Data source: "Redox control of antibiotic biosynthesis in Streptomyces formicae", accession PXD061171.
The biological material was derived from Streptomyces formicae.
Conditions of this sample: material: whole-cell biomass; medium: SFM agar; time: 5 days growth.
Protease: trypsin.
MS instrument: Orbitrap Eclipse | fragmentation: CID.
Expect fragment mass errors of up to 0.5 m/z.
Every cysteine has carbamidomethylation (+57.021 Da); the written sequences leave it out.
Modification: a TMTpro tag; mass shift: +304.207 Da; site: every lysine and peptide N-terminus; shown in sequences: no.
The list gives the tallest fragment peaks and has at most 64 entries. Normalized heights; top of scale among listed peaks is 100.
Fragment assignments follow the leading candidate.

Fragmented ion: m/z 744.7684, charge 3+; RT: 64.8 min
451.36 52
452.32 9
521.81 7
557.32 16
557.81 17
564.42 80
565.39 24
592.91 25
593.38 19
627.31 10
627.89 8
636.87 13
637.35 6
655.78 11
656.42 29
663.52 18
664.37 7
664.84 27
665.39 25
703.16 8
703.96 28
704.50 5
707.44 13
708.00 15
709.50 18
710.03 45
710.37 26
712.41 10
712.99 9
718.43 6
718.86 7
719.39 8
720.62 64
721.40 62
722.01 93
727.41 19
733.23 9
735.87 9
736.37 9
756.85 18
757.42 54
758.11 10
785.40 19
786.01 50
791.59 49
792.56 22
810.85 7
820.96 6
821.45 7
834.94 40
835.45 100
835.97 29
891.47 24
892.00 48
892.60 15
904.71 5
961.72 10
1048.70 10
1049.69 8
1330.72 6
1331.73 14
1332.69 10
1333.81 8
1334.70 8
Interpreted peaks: 451.36 = y1 +K, 564.42 = y2 +I, 663.52 = y3 +V, 720.62 = y4 +G, 791.59 = y5 +A, 904.71 = y6 +I, 961.72 = y7 +G, 1048.70 = y8 +S, 710.37 = y12^2, 521.81 = b7^2, 557.32 = b8^2 +A, 592.91 = b9^2 +A, 664.84 = b11^2 +SG, 756.85 = b13^2 +IA, 835.45 = b15^2 +GV, 891.47 = b16^2 +I, 712.41 = b12-H2O^2, 785.40 = b14^2 or a5, 452.32 = y1 13C, 565.39 = y2 13C, 664.37 = y3 13C, 792.56 = y5 13C, 1049.69 = y8 13C
Matches:
1. SNIGHTQAASGIAGVIK	99%
Molecular formula: C85[13C]14H168N24[15N]4O29
Monoisotopic mass: 2231.2883 Da
Intensity explained: 44%
Bonds covered: 11 of 16
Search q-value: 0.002
Protein match: Malonyl CoA-acyl carrier protein transacylase (KY5_7334, A0A291QLB3)
Residues: 2618-2634
Observed mass: 2231.283 Da